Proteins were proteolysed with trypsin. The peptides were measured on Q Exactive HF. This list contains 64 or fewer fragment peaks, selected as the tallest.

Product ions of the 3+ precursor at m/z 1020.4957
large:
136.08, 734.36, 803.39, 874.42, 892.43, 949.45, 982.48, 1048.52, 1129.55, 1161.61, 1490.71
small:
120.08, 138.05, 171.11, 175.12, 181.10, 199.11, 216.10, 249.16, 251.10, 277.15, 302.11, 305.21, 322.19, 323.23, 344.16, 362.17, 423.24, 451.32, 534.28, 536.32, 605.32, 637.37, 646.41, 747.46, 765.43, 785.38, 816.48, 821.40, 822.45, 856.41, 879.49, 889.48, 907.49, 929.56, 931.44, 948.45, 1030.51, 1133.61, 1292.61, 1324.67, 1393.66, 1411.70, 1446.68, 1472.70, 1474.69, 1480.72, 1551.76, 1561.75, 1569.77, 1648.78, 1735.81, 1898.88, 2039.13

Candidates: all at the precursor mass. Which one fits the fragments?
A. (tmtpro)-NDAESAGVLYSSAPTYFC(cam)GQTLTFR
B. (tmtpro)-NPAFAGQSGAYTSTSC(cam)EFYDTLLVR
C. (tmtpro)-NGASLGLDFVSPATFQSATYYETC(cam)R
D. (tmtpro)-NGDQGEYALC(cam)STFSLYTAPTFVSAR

Answer: A
Matched b and y ion counts: 27 for A, 2 for B, 2 for C and 2 for D.

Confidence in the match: firm
Fragment assignments:
imm(F): 120.08
imm(Y): 136.08
internal PT-CO: 171.11
y1: 175.12
internal PT-H2O: 181.10
internal PT: 199.11
internal SAG: 216.10
internal LY-CO: 249.16
internal YS: 251.10
internal LY: 277.15
whole tag: 305.21
y2: 322.19
internal PTY-H2O: 344.16
internal PTY: 362.17
y3: 423.24
b2: 534.28
y4: 536.32
b3: 605.32
y5: 637.37
b4: 734.36
y6: 765.43
b5-H2O: 803.39
b5: 821.40
y7: 822.45
b6-H2O: 874.42
b6: 892.43
b7-H2O: 931.44
b7: 949.45
y8: 982.48
b8-H2O: 1030.51
b8: 1048.52
y9: 1129.55
a9: 1133.61
b9: 1161.61
y10: 1292.61
b10: 1324.67
y11: 1393.66
b11: 1411.70
y12-H2O: 1472.70
b12-H2O: 1480.72
y12: 1490.71
b13-H2O: 1551.76
y13: 1561.75
b13: 1569.77
y14: 1648.78
y15: 1735.81
y16: 1898.88